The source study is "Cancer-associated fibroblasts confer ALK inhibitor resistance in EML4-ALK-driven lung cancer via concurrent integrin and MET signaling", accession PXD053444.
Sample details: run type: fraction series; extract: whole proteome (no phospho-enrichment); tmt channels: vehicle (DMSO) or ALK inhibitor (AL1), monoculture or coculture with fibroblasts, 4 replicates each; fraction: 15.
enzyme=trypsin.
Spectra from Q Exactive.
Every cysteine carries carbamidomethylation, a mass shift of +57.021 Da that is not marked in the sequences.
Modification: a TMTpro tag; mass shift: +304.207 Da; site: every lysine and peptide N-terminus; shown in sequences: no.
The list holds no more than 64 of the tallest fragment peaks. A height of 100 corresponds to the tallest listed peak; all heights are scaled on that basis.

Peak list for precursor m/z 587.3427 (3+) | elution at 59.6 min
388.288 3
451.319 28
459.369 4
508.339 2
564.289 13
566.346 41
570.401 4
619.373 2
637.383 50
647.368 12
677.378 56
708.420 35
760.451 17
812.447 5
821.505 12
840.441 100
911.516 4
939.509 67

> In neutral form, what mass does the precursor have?
First m/z − 1.00728, then × 3: 1759.006 Da.

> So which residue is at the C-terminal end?
Lysine, written K.

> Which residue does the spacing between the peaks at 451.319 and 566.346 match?
The gap is 115.027, which matches aspartate (D), residue mass 115.027.

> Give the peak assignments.
  451.319 y1+ +K
  566.346 y2+ +D
  637.383 y3+ +A
  708.420 y4+ +A
  821.505 y5+ +L
  564.289 b3+ +SGD
  677.378 b4+ +L
  840.441 b5+ +Y
  939.509 b6+ +V
  619.373 y3-H2O+
  647.368 y9-H2O++
  812.447 a5+
  911.516 a6+

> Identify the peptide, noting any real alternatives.
1) SGDLYVLAADK | near certain